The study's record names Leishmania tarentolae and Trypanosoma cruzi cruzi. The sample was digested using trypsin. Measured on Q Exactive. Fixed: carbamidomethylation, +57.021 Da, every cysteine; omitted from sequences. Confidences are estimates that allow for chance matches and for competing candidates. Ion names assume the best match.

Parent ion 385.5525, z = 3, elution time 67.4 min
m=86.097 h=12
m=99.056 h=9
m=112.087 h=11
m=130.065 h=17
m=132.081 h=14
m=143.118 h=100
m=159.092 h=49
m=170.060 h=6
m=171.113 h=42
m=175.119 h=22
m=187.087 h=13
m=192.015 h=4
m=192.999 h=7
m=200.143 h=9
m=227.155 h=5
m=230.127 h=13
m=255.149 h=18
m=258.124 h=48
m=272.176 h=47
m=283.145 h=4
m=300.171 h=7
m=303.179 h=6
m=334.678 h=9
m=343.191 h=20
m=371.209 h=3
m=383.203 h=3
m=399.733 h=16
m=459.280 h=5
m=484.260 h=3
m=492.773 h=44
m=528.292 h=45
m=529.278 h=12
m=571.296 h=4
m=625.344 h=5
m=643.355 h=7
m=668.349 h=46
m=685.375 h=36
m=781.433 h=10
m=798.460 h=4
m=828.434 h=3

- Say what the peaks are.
  86.097 immonium L/I; 112.087 immonium R-NH3; 143.118 a2; 159.092 immonium W; 171.113 b2; 175.119 y1; 258.124 int. AW; 272.176 int. WL-CO; 300.171 int. WL; 303.179 y2; 334.678 y5-NH3(2+); 343.191 y5(2+); 371.209 int. AWL; 383.203 int. PER; 399.733 y6(2+); 459.280 y3; 484.260 y7-NH3(2+); 492.773 y7(2+); 528.292 y8(2+); 571.296 y4-NH3; 668.349 y5-NH3; 685.375 y5; 781.433 y6-NH3; 798.460 y6

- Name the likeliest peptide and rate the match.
  VAWLPERQR [99%]

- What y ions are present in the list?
  y1, y2, y3, y5, y6, y7 and y8.

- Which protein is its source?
  Uncharacterized protein (LtaPh_1507700, A0A640KDV4, Leishmania tarentolae), residues 508 to 516.

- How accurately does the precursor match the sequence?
  The theoretical m/z is 385.5525, which gives an error of 0.0 ppm.